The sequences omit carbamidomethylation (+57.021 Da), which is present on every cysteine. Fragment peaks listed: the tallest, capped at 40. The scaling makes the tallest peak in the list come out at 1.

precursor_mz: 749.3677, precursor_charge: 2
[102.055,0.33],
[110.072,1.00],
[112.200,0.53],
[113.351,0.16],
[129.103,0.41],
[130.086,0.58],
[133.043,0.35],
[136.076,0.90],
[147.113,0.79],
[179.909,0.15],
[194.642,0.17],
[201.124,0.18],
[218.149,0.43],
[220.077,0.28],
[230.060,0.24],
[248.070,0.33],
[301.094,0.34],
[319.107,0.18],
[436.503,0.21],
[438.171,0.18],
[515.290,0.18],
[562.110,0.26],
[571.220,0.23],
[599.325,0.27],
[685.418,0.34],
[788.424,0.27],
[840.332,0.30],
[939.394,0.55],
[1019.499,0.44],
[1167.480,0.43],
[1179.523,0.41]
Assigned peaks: 147.113 (y1 +K), 218.149 (y2 +A), 599.325 (y12^2), 438.171 (b4), 840.332 (b9), 939.394 (b10 +V), 1167.480 (b12 +VE), 129.103 (y1-H2O), 130.086 (y1-NH3), 201.124 (y2-NH3), 102.055 (imm. E), 110.072 (imm. H)
Likeliest peptide: NGEHGSNSGVVEIAK
Confidence in the match: 0.99
Modified residues: none
Elemental formula: C61H100N20O24
Precursor mass error: -0.7 ppm
Explained intensity: 48%
Bonds covered: 7 of 14
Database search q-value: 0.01
Source protein: Phosphatase/nucleotidase (TPE_0660, S6A320)
Order not fixed by the main ion series: N1-E3, G5-G9, V11-E12

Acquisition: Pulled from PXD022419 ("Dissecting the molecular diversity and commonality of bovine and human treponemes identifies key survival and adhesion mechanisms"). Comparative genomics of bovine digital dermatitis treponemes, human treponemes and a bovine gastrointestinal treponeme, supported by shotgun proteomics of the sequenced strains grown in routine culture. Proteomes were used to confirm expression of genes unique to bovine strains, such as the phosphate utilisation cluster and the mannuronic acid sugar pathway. Experimental condition: organism: Treponema pedis; material: cell pellet. Digestion was done with trypsin. These spectra were measured on Q Exactive.